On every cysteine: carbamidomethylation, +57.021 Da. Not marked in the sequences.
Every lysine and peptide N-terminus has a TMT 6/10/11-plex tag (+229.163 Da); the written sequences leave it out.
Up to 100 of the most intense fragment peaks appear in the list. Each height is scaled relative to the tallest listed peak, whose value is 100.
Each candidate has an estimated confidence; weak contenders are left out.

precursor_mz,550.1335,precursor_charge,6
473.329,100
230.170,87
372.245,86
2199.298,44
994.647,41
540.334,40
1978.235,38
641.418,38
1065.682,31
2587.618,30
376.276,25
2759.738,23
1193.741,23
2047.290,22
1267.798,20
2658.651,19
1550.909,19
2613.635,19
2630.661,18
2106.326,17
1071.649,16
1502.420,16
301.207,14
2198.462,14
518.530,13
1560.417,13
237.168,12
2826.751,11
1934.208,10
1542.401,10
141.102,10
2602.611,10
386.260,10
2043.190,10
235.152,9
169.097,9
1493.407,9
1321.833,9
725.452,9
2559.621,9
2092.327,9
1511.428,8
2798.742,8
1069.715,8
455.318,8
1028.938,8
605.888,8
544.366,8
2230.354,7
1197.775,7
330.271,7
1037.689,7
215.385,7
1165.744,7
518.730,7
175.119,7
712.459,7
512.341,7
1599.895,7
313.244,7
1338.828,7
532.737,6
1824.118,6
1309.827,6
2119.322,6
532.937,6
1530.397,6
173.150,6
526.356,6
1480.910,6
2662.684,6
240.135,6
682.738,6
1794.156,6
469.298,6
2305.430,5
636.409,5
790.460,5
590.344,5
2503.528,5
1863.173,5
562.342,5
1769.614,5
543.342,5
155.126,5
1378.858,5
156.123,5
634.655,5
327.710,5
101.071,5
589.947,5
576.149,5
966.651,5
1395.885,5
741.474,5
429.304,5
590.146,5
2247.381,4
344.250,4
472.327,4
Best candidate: unknown

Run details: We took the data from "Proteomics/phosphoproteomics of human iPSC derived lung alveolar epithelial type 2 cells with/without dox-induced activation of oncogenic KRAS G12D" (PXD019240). The sample originates from Homo sapiens. Sample conditions: strain: iPSC line with NKX2-1 GFP and SFTPC tdTomato reporters; material: iPSC-derived alveolar epithelial type 2 cells; genotype: doxycycline-inducible KRAS G12D in AAVS1; extract: phosphopeptide enrichment; tmt mix: doxycycline vs vehicle. Enzymatic digestion was performed using trypsin. Note that the instrument was Q Exactive HF-X. Note that fragments of known charge are reported as if singly charged.